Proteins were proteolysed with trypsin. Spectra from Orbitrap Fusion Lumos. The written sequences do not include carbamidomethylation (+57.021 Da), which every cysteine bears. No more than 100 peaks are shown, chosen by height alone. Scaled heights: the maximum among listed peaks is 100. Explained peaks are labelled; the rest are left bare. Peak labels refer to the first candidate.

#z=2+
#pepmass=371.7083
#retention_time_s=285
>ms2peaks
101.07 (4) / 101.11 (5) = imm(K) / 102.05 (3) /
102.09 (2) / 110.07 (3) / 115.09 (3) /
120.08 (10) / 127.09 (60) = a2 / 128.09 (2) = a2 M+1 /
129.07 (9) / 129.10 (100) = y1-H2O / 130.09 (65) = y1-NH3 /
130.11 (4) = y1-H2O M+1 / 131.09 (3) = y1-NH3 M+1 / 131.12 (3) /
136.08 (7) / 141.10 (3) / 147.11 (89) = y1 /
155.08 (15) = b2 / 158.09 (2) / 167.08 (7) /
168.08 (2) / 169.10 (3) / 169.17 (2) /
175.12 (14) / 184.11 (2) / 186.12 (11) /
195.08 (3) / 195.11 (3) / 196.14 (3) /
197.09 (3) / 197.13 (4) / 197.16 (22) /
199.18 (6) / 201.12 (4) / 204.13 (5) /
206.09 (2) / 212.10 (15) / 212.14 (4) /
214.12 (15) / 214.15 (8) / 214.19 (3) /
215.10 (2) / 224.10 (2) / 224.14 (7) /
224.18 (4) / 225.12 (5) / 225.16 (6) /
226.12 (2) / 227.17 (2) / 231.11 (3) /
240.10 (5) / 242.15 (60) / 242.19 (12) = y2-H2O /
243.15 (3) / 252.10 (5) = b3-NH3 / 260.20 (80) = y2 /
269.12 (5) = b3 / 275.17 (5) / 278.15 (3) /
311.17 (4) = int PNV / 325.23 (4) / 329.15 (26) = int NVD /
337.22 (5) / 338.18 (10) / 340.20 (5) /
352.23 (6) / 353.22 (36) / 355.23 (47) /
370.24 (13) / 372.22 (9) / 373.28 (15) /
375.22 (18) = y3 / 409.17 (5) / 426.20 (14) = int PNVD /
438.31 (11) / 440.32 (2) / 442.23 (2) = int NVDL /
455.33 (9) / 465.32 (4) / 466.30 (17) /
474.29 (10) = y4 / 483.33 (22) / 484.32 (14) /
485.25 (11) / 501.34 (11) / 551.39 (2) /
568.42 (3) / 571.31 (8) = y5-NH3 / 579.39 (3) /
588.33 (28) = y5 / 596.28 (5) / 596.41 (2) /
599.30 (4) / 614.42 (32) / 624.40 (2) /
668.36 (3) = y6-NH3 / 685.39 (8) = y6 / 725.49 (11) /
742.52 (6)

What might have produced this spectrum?
* GPNVDLK [99%]

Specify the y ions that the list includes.
y1, y2, y3, y4, y5 and y6.

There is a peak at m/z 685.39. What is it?
Ion y6 is the peak at m/z 685.39: the last 6 residues (PNVDLK), charge 1+.

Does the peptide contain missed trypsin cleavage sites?
None were missed.

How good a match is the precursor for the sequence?
That is an error of -0.1 ppm, since the calculated m/z is 371.7083.